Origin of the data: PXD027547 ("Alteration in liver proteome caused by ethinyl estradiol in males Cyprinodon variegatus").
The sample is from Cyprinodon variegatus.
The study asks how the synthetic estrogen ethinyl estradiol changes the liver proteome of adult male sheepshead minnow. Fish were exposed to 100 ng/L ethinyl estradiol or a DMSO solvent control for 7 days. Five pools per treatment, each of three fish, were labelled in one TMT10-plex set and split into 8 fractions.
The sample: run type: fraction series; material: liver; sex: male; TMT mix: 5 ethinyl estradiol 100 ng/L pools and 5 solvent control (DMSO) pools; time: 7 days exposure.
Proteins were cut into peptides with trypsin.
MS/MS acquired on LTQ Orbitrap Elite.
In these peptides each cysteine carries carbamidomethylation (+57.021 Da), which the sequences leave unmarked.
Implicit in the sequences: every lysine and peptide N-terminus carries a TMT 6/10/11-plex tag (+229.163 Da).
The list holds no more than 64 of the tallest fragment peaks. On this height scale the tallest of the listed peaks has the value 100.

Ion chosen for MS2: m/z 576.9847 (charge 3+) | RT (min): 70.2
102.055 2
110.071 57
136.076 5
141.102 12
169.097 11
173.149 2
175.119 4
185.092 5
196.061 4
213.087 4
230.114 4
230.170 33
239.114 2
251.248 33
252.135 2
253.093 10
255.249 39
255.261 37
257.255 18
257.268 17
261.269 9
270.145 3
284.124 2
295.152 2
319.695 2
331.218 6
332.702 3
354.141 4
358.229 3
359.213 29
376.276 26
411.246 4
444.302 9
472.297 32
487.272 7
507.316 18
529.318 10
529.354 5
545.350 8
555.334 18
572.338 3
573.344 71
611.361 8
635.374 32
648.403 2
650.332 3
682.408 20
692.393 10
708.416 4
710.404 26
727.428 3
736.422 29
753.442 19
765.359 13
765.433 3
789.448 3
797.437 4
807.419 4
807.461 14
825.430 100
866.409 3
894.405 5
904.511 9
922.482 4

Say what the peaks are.
* 102.055 = Imm-E
* 110.071 = Imm-H
* 141.102 = internal PA-CO
* 169.097 = internal PA
* 185.092 = internal DP-CO
* 213.087 = internal DP
* 230.114 = internal ATG
* 230.170 = cleaved tag
* 239.114 = internal TH
* 252.135 = internal PAT-H2O
* 253.093 = internal HD
* 270.145 = internal PAT
* 284.124 = internal DPA
* 331.218 = a1+
* 354.141 = internal THD
* 359.213 = b1+
* 376.276 = y1+
* 444.302 = a2+
* 472.297 = b2+
* 507.316 = y2+
* 545.350 = a3+
* 555.334 = b3-H2O+
* 573.344 = b3+
* 635.374 = y4+
* 682.408 = a4+
* 692.393 = b4-H2O+
* 710.404 = b4+
* 736.422 = y5+
* 789.448 = y6-H2O+
* 797.437 = a5+
* 807.419 = b5-H2O+
* 807.461 = y6+
* 825.430 = b5+
* 904.511 = y7+
* 922.482 = b6+

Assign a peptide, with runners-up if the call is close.
EITHDPATGAMK (confidence 99%)
Probable co-eluting peptide: QEYDEAGPSIVHR, 3+, precursor 577.30. Ions: y1+ 175.119, y3+ 411.246, b2+ 487.272, y5+ 611.361, b3+ 650.332, y6+ 708.416, b4+ 765.359, y7+ 765.433, b5+ 894.405